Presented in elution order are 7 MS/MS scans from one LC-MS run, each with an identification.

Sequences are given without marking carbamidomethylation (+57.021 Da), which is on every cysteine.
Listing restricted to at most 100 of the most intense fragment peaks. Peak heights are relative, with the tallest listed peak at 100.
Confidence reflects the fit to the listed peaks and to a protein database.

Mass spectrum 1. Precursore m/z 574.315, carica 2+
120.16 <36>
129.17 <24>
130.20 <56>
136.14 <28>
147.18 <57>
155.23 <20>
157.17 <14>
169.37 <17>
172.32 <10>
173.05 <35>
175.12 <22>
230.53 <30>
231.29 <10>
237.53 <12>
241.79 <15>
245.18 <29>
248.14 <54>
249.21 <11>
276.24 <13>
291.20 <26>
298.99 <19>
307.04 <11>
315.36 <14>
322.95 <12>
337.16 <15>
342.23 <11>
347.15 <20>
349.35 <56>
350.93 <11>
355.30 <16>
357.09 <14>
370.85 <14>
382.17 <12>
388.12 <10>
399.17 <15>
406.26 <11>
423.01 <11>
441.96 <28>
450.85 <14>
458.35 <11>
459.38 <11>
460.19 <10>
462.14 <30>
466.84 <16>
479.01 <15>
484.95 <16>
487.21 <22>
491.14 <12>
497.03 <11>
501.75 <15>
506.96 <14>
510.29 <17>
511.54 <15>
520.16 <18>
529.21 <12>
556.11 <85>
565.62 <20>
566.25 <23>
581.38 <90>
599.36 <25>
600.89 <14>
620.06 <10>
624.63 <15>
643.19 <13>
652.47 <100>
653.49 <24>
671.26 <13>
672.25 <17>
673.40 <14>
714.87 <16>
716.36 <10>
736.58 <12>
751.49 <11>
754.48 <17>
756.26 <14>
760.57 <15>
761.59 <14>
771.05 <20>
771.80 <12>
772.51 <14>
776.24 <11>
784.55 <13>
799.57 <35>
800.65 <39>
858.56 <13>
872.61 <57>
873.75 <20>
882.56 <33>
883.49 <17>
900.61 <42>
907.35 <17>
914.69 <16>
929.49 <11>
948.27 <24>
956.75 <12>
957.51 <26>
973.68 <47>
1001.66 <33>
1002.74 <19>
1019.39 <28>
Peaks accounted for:
  147.18 y1 +K
  248.14 y2 +T
  349.35 y3 +T
  581.38 b6
  652.47 b7 +A
  799.57 b8 +F
  900.61 b9 +T
  1001.66 b10 +T
  130.20 y1-NH3
  882.56 b9-H2O
  129.17 y1-H2O or a1
  565.62 precursor-H2O²⁺
  120.16 imm F
  653.49 b7 M+1
  883.49 b9-H2O M+1
  1002.74 b10 M+1
Possible peptides:
1. RGPAQAAFTTK: 99%
Share of listed intensity explained: 32%

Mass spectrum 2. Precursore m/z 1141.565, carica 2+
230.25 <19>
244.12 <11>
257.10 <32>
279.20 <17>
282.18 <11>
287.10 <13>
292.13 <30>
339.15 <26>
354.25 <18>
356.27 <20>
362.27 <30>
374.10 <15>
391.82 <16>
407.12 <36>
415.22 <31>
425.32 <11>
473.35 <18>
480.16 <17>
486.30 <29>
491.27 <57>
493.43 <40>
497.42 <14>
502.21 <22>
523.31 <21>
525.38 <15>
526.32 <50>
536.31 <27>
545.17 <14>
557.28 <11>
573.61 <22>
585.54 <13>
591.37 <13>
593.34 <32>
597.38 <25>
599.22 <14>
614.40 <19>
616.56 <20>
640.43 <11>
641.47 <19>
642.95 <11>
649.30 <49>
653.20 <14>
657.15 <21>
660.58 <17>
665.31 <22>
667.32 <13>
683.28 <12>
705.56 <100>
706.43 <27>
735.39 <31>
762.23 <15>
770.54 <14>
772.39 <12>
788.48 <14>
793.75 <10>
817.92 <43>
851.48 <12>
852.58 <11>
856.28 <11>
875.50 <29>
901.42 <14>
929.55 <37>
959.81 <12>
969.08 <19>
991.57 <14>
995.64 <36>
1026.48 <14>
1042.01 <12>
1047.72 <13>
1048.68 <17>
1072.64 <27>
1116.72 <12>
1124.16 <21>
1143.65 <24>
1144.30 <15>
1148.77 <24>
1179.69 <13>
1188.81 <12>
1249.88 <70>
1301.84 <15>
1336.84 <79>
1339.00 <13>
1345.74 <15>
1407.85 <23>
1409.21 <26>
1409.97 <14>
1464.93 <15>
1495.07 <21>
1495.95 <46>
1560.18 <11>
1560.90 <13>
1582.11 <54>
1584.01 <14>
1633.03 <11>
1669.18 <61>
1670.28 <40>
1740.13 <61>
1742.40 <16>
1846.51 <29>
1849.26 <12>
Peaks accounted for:
  491.27 y5
  705.56 y7 +LT
  1047.72 y10 +QTI
  1148.77 y11 +T
  1249.88 y12 +T
  1336.84 y13 +S
  1407.85 y14 +A
  1495.07 y15 +S
  1582.11 y16 +S
  1669.18 y17 +S
  1740.13 y18 +A
  257.10 b3 +AAN
  415.22 b5 +AS
  614.40 b7 +QA
  788.48 b9 +SS
  875.50 b10 +S
  1464.93 b16
  473.35 y5-H2O
  525.38 b6-H2O
  526.32 b6-NH3
  597.38 b7-NH3
  770.54 b9-H2O
  929.55 b11-NH3
  1116.72 b13-H2O
  1345.74 b15-H2O
  1560.90 b17-NH3
  706.43 y7 M+1
  1670.28 y17 M+1
Possible peptides:
1. AANASQASSSASTTQTILTGGTTR: 99%
Share of listed intensity explained: 41%

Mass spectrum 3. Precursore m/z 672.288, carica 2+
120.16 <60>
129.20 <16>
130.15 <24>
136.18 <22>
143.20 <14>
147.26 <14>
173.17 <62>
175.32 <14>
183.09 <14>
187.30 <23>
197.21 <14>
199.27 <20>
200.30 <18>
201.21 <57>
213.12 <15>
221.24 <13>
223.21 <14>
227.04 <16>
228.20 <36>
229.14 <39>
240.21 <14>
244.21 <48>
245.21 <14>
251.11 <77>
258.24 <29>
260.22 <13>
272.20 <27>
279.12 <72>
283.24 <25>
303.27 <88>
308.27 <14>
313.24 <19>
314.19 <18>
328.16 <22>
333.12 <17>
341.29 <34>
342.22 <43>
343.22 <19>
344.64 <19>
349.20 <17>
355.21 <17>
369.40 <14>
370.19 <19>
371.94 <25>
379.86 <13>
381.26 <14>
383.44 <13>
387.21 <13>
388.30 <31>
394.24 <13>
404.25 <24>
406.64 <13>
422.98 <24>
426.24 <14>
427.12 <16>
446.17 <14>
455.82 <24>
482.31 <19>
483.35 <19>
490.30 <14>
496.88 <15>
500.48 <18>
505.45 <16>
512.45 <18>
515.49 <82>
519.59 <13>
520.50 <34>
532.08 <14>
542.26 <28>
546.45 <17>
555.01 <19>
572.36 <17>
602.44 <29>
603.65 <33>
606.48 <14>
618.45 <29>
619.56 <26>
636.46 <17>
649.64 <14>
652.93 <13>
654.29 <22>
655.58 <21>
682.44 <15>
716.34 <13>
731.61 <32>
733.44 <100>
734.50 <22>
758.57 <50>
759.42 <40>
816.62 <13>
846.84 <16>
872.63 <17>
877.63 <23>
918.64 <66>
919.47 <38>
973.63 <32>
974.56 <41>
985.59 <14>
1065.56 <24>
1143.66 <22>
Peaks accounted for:
  175.32 y1 +R
  303.27 y2 +Q
  515.49 y4 +PD
  602.44 y5 +S
  733.44 y6 +M
  918.64 y8 +GQ
  1065.56 y9 +F
  279.12 b2 +DY
  426.24 b3 +F
  483.35 b4 +G
  251.11 a2
  120.16 imm F
  136.18 imm Y
  734.50 y6 M+1
  919.47 y8 M+1
Possible peptides:
1. DYFGQMSPDQR: 99%
Share of listed intensity explained: 28%

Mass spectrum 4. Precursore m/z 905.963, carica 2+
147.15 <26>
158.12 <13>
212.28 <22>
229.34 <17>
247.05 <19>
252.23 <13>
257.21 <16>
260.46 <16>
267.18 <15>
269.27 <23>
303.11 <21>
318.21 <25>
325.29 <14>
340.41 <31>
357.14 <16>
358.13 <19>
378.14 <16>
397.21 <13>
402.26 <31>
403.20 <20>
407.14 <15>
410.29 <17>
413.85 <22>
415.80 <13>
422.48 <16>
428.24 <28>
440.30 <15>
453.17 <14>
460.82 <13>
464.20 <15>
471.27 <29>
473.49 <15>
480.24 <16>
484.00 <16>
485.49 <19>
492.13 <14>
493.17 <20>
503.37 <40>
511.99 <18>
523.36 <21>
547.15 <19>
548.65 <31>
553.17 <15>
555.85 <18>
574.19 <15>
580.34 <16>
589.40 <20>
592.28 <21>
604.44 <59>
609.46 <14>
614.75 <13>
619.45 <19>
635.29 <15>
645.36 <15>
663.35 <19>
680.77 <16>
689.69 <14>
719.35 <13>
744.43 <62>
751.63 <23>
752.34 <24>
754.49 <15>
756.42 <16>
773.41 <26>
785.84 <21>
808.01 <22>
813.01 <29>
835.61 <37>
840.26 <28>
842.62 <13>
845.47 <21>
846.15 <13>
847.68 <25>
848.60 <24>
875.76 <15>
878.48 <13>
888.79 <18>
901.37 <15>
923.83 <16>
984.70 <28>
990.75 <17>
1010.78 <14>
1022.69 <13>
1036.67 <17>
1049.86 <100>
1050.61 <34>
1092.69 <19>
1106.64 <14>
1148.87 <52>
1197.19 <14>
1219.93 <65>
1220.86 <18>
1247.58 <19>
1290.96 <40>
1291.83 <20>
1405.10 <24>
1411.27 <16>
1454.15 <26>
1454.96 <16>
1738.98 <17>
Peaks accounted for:
  147.15 y1 +K
  260.46 y2 +I
  604.44 y6
  847.68 y9 +GSV
  1049.86 y11 +TT
  1148.87 y12 +V
  1219.93 y13 +A
  1290.96 y14 +A
  1454.15 y15 +Y
  257.21 b4
  663.35 b8
  340.41 b5-H2O
  503.37 b6-H2O
  744.43 b9-H2O
  229.34 a4
  1220.86 y13 M+1
  1291.83 y14 M+1
  1454.96 y15 M+1
Possible peptides:
1. AGAGTYAAVTTGSVGTDAIK: 99%
Share of listed intensity explained: 30%

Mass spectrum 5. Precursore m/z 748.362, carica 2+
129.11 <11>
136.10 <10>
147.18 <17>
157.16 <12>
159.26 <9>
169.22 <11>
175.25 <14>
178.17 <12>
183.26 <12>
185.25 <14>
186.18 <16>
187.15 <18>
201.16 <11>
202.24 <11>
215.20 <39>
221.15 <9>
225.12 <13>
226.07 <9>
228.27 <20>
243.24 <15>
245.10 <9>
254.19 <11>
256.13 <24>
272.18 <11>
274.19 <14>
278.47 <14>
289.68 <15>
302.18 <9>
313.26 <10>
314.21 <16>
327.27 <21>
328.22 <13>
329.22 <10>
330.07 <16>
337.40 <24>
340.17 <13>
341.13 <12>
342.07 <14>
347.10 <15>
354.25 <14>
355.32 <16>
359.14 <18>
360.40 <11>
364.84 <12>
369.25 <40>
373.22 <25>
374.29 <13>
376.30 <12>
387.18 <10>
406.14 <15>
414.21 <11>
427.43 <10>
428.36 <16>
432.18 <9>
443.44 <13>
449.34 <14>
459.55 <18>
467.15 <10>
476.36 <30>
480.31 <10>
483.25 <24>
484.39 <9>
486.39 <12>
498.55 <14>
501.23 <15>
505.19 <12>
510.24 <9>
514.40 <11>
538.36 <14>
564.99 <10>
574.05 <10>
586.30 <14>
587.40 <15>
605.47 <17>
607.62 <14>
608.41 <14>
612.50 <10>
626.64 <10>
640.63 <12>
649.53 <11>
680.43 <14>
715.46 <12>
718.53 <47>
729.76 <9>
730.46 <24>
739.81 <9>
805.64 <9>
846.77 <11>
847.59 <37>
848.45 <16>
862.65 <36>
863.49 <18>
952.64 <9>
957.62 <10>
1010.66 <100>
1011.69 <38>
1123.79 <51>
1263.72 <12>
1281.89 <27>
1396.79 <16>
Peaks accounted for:
  147.18 y1 +K
  476.36 y4 +EAE
  605.47 y5 +E
  718.53 y6 +L
  847.59 y7 +E
  1010.66 y8 +Y
  1123.79 y9 +L
  1281.89 y11 +GT
  1396.79 y12 +D
  215.20 b2 +VD
  272.18 b3 +G
  373.22 b4 +T
  486.39 b5 +L
  649.53 b6 +Y
  587.40 y5-H2O
  1263.72 y11-H2O
  254.19 b3-H2O
  355.32 b4-H2O
  739.81 precursor-H2O²⁺
  136.10 imm Y
  848.45 y7 M+1
  1011.69 y8 M+1
Possible peptides:
1. VDGTLYELEEAEK: 99%
Share of listed intensity explained: 34%

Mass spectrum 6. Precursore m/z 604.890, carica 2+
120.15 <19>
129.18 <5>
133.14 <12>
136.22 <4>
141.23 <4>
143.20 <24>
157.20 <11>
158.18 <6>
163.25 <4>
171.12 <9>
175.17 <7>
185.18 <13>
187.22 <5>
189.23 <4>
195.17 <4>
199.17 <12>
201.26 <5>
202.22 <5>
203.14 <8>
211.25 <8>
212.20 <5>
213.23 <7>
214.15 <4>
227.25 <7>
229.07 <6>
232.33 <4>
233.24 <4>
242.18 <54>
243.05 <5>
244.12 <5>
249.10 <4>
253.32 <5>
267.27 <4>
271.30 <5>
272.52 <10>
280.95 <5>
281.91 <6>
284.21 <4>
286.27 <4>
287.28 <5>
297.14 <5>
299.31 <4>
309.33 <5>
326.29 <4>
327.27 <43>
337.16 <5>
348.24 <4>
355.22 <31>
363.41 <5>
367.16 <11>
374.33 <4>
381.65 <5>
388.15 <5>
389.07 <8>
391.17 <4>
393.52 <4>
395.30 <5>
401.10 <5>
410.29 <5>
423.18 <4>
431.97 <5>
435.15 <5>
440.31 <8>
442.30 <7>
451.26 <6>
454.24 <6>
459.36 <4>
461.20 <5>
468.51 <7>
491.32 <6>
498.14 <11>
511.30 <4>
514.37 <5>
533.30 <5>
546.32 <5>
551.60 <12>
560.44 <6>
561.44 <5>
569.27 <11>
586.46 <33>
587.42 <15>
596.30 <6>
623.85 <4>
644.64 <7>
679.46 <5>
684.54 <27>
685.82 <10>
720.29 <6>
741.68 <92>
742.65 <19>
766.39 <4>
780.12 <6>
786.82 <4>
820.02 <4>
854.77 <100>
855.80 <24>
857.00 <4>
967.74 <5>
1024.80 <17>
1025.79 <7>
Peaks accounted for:
  175.17 y1 +R
  684.54 y6
  741.68 y7 +G
  854.77 y8 +I
  967.74 y9 +I
  1024.80 y10 +G
  185.18 b2 +LA
  242.18 b3 +G
  355.22 b4 +I
  468.51 b5 +I
  327.27 a4
  440.31 a5
  157.20 a2 or y1-H2O
  742.65 y7 M+1
  855.80 y8 M+1
  1025.79 y10 M+1
Possible peptides:
1. LAGIIGPSVLLR: 99%
Share of listed intensity explained: 46%

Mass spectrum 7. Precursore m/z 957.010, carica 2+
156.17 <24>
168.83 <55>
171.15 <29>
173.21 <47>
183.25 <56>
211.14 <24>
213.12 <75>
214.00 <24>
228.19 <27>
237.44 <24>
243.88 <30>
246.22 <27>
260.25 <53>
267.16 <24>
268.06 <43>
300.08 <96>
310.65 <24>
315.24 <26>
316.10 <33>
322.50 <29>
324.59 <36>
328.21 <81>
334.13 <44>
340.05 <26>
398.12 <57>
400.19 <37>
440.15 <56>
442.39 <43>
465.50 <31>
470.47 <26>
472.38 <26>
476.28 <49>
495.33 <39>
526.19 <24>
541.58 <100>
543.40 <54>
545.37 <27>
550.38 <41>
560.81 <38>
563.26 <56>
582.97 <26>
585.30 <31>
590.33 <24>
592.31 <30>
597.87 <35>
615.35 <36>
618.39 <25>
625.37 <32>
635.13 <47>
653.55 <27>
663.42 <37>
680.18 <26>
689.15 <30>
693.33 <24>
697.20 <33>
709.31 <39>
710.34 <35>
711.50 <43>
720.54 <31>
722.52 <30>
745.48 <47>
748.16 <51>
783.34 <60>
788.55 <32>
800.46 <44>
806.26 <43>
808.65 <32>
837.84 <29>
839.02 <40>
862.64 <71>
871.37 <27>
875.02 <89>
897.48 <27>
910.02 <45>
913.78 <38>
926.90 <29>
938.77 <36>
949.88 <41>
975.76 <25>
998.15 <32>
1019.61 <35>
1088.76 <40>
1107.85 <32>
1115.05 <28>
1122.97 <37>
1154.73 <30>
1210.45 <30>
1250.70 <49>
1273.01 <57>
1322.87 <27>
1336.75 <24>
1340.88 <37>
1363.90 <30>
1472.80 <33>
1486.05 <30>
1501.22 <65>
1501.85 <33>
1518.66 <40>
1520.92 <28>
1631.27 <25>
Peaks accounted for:
  246.22 y2 +AR
  938.77 y8
  1250.70 y11 +QAL
  1363.90 y12 +L
  300.08 b3 +(ac)-SAV
  550.38 b5 +IH
  663.42 b6 +L
  862.64 b8 +QA
  975.76 b9 +L
  228.19 y2-H2O
  183.25 b2-H2O
  1520.92 b14-H2O
  173.21 a2
Possible peptides:
1. (ac)-SAVIHLQALGLTEYEAR: 90%
Share of listed intensity explained: 15%

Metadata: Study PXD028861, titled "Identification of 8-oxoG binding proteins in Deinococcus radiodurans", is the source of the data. The sample analysed here came from Deinococcus radiodurans R1 = ATCC 13939 = DSM 20539. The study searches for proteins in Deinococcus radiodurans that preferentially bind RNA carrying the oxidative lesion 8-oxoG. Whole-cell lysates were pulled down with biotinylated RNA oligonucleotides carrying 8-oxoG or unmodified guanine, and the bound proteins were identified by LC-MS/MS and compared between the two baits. The sample: strain: R1 (ATCC 13939); material: whole-cell lysate; genotype: wild type; treatment: 8-oxoG-modified RNA bait; medium: TGY; time: harvested at OD600 0.8; extract: RNA affinity pull-down eluate. Protease: trypsin. Fragmentation was done with HCD. The fragment scans are low resolution (about ±0.5 m/z).